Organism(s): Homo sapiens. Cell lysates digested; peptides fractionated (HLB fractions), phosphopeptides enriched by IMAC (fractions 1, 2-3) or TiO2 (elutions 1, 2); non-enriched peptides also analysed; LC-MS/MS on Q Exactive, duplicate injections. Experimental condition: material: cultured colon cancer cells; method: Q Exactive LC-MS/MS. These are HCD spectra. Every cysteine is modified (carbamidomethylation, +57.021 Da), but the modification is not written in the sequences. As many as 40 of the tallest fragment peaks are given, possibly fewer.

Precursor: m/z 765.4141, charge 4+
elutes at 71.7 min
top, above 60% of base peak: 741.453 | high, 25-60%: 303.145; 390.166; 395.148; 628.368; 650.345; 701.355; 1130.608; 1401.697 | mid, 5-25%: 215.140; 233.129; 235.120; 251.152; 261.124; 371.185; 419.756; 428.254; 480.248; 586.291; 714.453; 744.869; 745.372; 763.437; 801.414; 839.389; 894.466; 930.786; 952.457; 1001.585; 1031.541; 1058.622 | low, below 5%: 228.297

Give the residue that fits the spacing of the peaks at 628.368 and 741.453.
Difference 113.085, in line with leucine or isoleucine (L/I) (residue mass 113.084).

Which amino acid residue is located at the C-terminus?
Phenylalanine, written F.

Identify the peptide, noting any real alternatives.
KGELSIIPYEITLLSPCLHMLPHLHF
Assignment confidence: 99%
Other possibilities: none found

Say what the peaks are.
303.145 = y(2)+, 650.345 = y(5)+, 763.437 = y(6)+, 894.466 = y(7)+, 1031.541 = y(8)+, 1401.697 = y(11)+, 701.355 = y(11)++, 744.869 = y(12)++, 801.414 = y(13)++, 428.254 = b(4)+, 628.368 = b(6)+, 741.453 = b(7)+, 419.756 = b(8)++, 1001.585 = b(9)+, 1130.608 = b(10)+, 215.140 = int IT, 233.129 = int PY-CO, 235.120 = int PH, 251.152 = int LH, 261.124 = int PY, 390.166 = int PYE, 745.372 = y(12)++ 13C

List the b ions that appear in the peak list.
b4, b6, b7, b8, b9 and b10.